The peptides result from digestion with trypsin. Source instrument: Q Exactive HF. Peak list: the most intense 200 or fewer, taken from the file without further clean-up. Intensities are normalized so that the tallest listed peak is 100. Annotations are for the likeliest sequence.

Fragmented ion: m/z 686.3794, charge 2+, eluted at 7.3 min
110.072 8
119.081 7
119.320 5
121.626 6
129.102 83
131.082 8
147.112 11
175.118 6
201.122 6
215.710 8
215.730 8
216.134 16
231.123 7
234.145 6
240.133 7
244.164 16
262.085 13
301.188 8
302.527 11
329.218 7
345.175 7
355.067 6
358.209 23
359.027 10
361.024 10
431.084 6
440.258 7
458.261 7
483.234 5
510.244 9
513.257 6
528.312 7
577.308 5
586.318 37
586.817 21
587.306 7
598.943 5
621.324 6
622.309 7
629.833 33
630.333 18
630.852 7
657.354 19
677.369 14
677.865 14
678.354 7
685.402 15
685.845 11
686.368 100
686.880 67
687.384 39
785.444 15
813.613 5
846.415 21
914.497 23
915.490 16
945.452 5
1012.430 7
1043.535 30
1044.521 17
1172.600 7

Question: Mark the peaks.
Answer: 129.10 y1-18, 147.11 y1, 201.12 b2, 216.13 int SK, 244.16 y2, 301.19 y3, 329.22 b3, 345.18 int SKE, 358.21 y4, 458.26 b4, 528.31 y6, 577.31 y11-18(2+), 586.32 y11(2+), 586.82 y11(2+) 13C, 587.31 b5, 621.32 y12-17(2+), 629.83 y12(2+), 630.33 y12(2+) 13C, 657.35 y7, 677.37 parent-18(2+), 677.87 parent-17(2+), 785.44 y8, 914.50 y9, 1043.54 y10

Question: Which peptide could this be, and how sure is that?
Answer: LSKEEKEAVGGPK
How sure: very strong, 99%

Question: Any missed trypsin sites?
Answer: 2 skipped, after K3 and K6.

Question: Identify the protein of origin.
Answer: Isoform 3 of Triadin (Trdn, Q9QX75-3), residues 267 to 279.